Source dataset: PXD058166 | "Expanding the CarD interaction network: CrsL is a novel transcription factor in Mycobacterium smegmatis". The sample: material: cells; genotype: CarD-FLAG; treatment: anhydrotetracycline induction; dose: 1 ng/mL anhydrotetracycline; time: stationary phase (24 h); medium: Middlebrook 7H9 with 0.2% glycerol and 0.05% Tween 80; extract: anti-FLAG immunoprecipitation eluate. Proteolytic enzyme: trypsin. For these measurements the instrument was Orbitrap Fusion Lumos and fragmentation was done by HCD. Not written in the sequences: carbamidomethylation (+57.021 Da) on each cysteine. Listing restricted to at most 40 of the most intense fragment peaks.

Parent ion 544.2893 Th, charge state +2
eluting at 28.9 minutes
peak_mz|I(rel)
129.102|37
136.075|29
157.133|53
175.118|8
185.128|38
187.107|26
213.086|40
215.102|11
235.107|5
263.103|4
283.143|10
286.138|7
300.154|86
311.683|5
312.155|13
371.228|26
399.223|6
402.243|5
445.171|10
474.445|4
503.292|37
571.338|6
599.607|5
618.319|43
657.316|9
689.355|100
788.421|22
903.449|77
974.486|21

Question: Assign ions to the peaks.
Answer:
| m/z | ion |
|---|---|
| 175.118 | y(1) |
| 402.243 | y(3) |
| 503.292 | y(4) |
| 618.319 | y(5) |
| 689.355 | y(6) |
| 788.421 | y(7) |
| 903.449 | y(8) |
| 974.486 | y(9) |
| 185.128 | b(2) |
| 300.154 | b(3) |
| 399.223 | b(4) |
| 157.133 | a(2) |
| 371.228 | a(4) |
| 187.107 | int. DV-CO |
| 215.102 | int. DV |
| 286.138 | int. ADV |

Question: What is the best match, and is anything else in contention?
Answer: LADVADTLNR, probability 99%